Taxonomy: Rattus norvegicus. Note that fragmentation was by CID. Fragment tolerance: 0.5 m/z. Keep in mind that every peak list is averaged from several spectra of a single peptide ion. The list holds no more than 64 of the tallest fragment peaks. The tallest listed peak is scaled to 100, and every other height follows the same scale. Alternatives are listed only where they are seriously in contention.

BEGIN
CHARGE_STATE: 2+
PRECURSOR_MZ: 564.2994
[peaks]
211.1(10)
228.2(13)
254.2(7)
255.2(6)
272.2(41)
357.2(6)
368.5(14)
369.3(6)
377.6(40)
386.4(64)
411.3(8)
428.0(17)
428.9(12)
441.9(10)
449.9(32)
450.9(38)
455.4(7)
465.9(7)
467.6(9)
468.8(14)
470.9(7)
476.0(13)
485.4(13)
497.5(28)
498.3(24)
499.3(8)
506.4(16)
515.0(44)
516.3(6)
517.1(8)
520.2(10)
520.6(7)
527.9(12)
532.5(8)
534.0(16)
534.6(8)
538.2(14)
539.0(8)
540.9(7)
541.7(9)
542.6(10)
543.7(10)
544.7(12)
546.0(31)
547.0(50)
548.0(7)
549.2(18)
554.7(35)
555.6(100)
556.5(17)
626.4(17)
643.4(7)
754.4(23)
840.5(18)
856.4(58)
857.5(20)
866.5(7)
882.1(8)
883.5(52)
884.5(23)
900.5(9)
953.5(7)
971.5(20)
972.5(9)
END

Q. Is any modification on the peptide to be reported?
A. Nope.

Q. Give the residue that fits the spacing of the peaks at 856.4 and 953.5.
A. The gap comes to 97.1. The residue that fits is proline (P), residue mass 97.1.

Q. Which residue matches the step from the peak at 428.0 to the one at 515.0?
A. Difference 87.0, in line with serine (S) (residue mass 87.0).

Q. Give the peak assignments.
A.
| m/z | ion |
|---|---|
| 272.2 | y2 |
| 428.0 | y3 |
| 515.0 | y4 |
| 643.4 | y5 |
| 386.4 | y6++ |
| 900.5 | y7 |
| 450.9 | y7++ |
| 228.2 | b2 |
| 357.2 | b3 |
| 856.4 | b7 |
| 953.5 | b8 |
| 211.1 | b2-NH3 |
| 555.6 | p-H2O++ |
| 857.5 | b7 M+1 |

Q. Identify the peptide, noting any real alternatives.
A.
  VQEQQSRPR - 99%

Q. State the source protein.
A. G-protein coupled receptor 37-like 1 (Gpr37l1, Q9QYC5), residues 37 to 45.

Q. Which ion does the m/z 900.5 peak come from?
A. It is y7 at m/z 900.5: the last 7 residues (EQQSRPR), charge 1+.